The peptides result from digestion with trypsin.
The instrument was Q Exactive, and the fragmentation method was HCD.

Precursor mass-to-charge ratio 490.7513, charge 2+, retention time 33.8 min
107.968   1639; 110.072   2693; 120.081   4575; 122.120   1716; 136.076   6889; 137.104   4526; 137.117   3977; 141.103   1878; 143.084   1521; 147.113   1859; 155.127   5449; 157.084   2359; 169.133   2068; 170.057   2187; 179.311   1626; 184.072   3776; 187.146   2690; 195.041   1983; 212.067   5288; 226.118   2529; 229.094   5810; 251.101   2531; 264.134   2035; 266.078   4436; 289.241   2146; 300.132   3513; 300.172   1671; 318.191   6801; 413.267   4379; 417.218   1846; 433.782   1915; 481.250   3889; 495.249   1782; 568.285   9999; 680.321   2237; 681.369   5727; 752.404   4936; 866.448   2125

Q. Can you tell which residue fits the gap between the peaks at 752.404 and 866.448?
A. Spacing 114.044 -> asparagine (N), residue mass 114.043.

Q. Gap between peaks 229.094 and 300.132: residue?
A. A residue mass of 71.037, that of alanine (A), matches the observed gap of 71.038.

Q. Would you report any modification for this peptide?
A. Yes. Present: a heavy SILAC label on K8.

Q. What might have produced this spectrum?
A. NNALSYYK[Label:13C(6)15N(2)] 99%

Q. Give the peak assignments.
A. {"imm Y": 136.076, "y(1)-18": 137.117, "y(1)": 155.127, "b(2)-17": 212.067, "b(2)": 229.094, "internal-SY": 251.101, "b(3)": 300.132, "y(2)": 318.191, "y(3)": 481.250, "y(4)": 568.285, "y(5)": 681.369, "y(6)": 752.404, "y(7)": 866.448}

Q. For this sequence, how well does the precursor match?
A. The expected m/z is 490.7500, making the error +2.7 ppm.

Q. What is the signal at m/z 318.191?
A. For m/z 318.191, the assignment is y(2): the last 2 residues (YK), charge 1+.